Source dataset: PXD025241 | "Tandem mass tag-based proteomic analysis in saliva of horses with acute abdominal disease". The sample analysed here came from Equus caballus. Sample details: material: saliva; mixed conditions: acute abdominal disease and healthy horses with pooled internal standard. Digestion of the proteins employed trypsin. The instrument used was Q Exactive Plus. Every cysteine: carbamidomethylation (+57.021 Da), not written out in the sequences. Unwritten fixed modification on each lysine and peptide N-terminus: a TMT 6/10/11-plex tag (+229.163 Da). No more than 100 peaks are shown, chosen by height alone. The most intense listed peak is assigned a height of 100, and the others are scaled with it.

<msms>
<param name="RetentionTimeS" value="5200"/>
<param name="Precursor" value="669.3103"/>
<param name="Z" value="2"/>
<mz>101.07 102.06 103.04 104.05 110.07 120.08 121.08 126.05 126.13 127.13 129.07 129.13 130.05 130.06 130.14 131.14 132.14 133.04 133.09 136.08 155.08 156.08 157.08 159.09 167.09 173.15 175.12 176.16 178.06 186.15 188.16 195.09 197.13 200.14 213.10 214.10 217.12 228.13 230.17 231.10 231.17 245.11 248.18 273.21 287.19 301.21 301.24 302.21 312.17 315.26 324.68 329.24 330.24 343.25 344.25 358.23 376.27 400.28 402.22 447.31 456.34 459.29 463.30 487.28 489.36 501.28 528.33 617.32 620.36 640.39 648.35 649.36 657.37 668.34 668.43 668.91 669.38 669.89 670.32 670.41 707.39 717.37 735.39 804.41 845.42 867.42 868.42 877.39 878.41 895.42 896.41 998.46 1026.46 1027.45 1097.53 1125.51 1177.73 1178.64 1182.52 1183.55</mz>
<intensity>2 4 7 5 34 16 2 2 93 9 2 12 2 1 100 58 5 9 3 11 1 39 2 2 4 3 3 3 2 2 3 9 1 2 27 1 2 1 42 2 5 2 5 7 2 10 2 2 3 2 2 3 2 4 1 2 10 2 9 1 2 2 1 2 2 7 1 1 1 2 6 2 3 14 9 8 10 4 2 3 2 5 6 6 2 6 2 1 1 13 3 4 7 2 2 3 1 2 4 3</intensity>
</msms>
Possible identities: {"GDVFSCMVGH": "99%"}
Formula: C54[13C]4H89N14[15N]O17S2; Calculated mass: 1336.6107 Da; Intensity explained: 71%; Bonds covered: 9 of 9
Fragment matches: y1 at 156.08 | y2 at 213.10 | y3 at 312.17 | b1 at 287.19 | b2 at 402.22 | b3 at 501.28 | b4 at 648.35 | b5 at 735.39 | b6 at 895.42 | b7 at 1026.46 | y2-H2O at 195.09 | b5-H2O at 717.37 | a4 at 620.36 | a5 at 707.39 | a6 at 867.42 | a7 at 998.46 | imm(M) at 104.05 | imm(H) at 110.07 | imm(F) at 120.08 | imm(C(cam)) at 133.04 | intact tag at 230.17 | reporter ion at 126.13 | reporter ion at 127.13 | reporter ion at 129.13 | reporter ion at 130.14 | reporter ion at 131.14 | imm(F) 13C at 121.08 | reporter ion 13C at 132.14 | y1 13C at 157.08 | y2 13C at 214.10 | intact tag 13C at 231.17 | b4 13C at 649.36 | a6 13C at 868.42